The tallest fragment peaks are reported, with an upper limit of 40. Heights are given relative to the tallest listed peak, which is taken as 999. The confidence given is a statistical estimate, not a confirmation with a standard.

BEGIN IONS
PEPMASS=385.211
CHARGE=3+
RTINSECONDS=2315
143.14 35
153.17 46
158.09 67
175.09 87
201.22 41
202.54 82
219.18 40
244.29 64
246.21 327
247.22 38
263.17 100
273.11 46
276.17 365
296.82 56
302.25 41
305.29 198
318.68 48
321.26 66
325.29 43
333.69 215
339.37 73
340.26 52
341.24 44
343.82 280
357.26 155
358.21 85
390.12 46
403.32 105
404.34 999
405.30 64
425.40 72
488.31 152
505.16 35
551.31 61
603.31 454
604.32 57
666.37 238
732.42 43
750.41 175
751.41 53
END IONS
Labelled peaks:
175.09: y_1 +R
246.21: y_2 +A
488.31: y_4 +LE
603.31: y_5 +D
302.25: y_5++
750.41: y_6 +M(+15.99)
404.34: b_1 +(+304.21)-V
551.31: b_2 +M(+15.99)
276.17: b_2++
666.37: b_3 +D
333.69: b_3++
158.09: y_1-NH3
357.26: y_3-H2O
405.30: b_1 iso1
604.32: y_5 iso1
751.41: y_6 iso1
Best candidate: (+304.21)-VM(+15.99)DLEAR [99%]
PTMs: an iTRAQ 8-plex tag on the N-terminus and oxidation on M2 | Chemical formula: C41[13C]7H84N13[15N]O16S | Theoretical neutral mass: 1152.6116 Da | Intensity explained: 67% | Bonds covered: 5 of 6 | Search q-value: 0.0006 | Source protein: NHL repeat containing 2 (Nhlrc2, A0ABK0M4I3) | Neutral mass: 1152.611 Da | Residues whose order the peaks leave open: L4-E5

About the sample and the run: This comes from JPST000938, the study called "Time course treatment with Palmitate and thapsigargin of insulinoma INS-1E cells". The biological material was derived from Rattus rattus. Recorded for this sample: material: INS-1E insulinoma cells; strain: INS-1E. Cleavage enzyme: trypsin. Spectra were recorded on LTQ Orbitrap Velos using CID fragmentation. The fragment scans are low resolution (about ±0.5 m/z).